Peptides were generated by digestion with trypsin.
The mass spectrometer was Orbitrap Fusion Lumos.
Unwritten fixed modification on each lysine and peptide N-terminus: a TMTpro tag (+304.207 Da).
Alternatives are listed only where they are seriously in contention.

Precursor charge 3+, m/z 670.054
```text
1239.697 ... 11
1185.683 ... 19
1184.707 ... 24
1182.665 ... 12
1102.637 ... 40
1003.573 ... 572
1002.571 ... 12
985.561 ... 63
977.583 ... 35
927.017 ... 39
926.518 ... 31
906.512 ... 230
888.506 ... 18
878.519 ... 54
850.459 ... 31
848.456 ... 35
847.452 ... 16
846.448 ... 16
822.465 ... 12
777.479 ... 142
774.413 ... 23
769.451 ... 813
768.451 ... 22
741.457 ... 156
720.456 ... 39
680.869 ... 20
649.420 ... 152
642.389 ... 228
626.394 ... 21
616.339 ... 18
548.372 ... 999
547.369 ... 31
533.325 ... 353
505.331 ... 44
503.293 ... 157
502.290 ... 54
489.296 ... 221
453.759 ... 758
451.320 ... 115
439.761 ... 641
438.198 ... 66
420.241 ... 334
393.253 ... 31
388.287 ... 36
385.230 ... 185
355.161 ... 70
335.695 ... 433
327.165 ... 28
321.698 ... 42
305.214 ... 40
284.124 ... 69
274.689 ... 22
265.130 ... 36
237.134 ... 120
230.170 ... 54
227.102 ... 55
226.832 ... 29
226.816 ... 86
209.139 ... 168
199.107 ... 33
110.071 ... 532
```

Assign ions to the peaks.
* 451.320 = y1 +K
* 548.372 = y2 +P
* 274.689 = y2^2
* 649.420 = y3 +T
* 720.456 = y4 +A
* 777.479 = y5 +G
* 1003.573 = y7 +PE
* 502.290 = y7^2
* 1239.697 = y9 +HV
* 420.241 = b1 +D
* 533.325 = b2 +I
* 335.695 = b3^2 +H
* 769.451 = b4 +V
* 385.230 = b4^2
* 906.512 = b5 +H
* 453.759 = b5^2
* 503.293 = b6^2 +V
* 1102.637 = b7 +P
* 616.339 = b8^2 +E
* 985.561 = y7-H2O
* 888.506 = b5-H2O
* 505.331 = a2
* 642.389 = a3
* 741.457 = a4
* 878.519 = a5
* 199.107 = int(TP)
* 209.139 = int(HV-CO)
* 227.102 = int(PE)
* 237.134 = int(HV)
* 284.124 = int(PEG)
* 327.165 = int(GATP)
* 355.161 = int(PEGA)
* 110.071 = imm(H)
* 305.214 = cleaved tag

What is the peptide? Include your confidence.
DIHVHVPEGATPK, 99%

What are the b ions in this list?
b1, b2, b3, b4, b5, b6, b7 and b8.